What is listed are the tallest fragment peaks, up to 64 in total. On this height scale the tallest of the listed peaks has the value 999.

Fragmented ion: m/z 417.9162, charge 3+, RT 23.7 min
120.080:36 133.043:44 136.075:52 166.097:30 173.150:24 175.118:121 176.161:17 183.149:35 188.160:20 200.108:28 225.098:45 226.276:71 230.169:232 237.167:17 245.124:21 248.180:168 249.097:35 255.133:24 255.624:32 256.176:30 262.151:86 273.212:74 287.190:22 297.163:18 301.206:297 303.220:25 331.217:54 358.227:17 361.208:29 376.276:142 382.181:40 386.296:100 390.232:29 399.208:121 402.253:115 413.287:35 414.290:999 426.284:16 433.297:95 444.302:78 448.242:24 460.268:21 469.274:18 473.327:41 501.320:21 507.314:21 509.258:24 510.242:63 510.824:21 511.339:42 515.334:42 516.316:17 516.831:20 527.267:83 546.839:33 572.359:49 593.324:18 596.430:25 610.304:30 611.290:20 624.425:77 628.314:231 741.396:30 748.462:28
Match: (+229.16)-ALPITQHSR - 99%
PTMs: a TMT 6/10/11-plex tag on the N-terminus; Calculated mass: 1250.7298 Da; Mass error: -2.4 ppm; Bond coverage: 8 of 8; Protein match: Pre-mRNA-splicing factor SYF1 (XAB2, Q9HCS7); Position in protein: 139-147; Taxon: Homo sapiens; Measured neutral mass: 1250.727 Da
Peaks accounted for: {"y1": 175.118, "y3²⁺": 200.108, "int(HS)": 225.098, "whole tag": 230.169, "y2-NH3": 245.124, "y4-H2O²⁺": 255.133, "y4-NH3²⁺": 255.624, "y2": 262.151, "a1": 273.212, "b1": 301.206, "y3-NH3": 382.181, "a2": 386.296, "y3": 399.208, "b2": 414.290, "y4-H2O": 509.258, "y4-NH3": 510.242, "b3": 511.339, "y4": 527.267, "a4": 596.430, "y5-H2O": 610.304, "y5-NH3": 611.290, "b4": 624.425, "y5": 628.314, "y6": 741.396}

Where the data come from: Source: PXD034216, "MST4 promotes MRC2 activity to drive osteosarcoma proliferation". The sample was sourced from Homo sapiens. Cell pellets lysed in SDT buffer, FASP trypsin digestion, TMT 6-plex labelling, high-pH reverse-phase fractionation, nanoLC C18 separation, Orbitrap data-dependent top10 HCD acquisition in positive mode. Conditions of this sample: strain: SaOS-2; material: osteosarcoma cells; tmt mix: MST4 overexpression and empty vector control, three replicates each. The digest was prepared with trypsin. Instrument: Orbitrap Fusion, HCD.